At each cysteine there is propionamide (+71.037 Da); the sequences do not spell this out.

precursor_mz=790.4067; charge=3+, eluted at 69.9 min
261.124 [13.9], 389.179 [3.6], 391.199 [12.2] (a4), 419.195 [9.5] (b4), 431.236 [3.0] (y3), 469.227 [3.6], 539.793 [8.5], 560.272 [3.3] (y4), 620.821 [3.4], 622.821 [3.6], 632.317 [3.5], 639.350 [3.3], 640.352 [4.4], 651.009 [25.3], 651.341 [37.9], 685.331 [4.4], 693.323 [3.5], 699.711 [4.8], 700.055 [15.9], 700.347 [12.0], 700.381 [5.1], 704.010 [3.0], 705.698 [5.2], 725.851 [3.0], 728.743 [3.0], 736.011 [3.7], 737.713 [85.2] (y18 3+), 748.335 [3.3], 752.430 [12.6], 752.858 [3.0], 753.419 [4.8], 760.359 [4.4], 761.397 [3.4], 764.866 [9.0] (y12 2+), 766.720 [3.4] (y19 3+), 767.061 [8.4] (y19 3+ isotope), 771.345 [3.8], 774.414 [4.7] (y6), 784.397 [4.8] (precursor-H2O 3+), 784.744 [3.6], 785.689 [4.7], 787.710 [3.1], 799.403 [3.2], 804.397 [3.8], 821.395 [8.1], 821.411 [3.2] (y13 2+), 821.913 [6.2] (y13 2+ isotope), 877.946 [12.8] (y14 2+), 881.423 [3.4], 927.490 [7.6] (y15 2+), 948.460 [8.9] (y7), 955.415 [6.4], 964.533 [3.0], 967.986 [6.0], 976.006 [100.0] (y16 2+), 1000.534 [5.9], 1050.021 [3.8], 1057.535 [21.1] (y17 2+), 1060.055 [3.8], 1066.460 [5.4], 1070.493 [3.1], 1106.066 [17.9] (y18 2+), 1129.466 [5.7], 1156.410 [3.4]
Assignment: ASPYPVILSLENHCTLEQQR [very strong]
Mods: only the fixed ones
Formula: C103H165N29O33S
Share of listed intensity explained: 53%
Taxon: Homo sapiens

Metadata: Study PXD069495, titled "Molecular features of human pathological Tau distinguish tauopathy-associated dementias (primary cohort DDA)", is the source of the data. The sample derives from Homo sapiens. Conditions of this sample: material: cerebral cortex; clinical group: chronic traumatic encephalopathy; extract: sarkosyl-insoluble fraction. Cleavage enzyme: trypsin. Acquisition instrument: timsTOF Pro.